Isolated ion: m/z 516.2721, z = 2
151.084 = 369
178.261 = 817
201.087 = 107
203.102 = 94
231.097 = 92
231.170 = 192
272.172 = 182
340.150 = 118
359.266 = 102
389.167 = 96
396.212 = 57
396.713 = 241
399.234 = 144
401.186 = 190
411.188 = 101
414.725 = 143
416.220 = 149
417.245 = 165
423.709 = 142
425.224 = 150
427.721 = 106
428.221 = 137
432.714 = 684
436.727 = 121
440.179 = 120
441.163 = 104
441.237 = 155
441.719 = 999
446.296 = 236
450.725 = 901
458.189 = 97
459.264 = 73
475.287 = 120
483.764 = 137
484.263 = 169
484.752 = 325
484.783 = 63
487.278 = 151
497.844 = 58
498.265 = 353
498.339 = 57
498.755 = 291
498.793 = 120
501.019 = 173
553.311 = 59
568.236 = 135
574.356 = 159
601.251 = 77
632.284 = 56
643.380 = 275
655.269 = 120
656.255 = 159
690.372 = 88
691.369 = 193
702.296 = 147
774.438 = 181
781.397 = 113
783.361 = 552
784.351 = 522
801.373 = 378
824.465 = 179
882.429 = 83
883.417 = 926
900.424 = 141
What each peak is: 231.170 y(2); 359.266 y(3); 446.296 y(4); 574.356 y(5); 774.438 y(7); 458.189 b(4); 801.373 b(7); 401.186 b(7)²⁺; 450.725 b(8)²⁺; 440.179 b(4)-H2O; 441.163 b(4)-NH3; 568.236 b(5)-H2O; 655.269 b(6)-H2O; 656.255 b(6)-NH3; 783.361 b(7)-H2O; 784.351 b(7)-NH3; 882.429 b(8)-H2O; 883.417 b(8)-NH3; 441.719 b(8)-H2O²⁺; 201.087 internal EA
Suggested sequence: QEAEQSKVL (very high)
Chemical formula: C43H74N12O17 | Theoretical neutral mass: 1030.5295 Da | Bonds covered: 6 of 8 | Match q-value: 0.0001 | Source protein: E3 ubiquitin-protein ligase TRIM47 (TRIM47, Q96LD4) | Position in protein: 224-232 | Species: Homo sapiens | Residues whose order the peaks leave open: Q1-E2, A3-E4

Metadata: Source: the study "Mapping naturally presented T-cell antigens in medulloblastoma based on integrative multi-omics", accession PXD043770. Source species: Homo sapiens. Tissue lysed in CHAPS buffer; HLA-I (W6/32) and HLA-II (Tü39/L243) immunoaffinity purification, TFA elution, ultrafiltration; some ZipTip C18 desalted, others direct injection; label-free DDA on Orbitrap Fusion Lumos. The peptides were not produced by a protease digestion step. Note that the data were acquired on Orbitrap Fusion Lumos with CID fragmentation.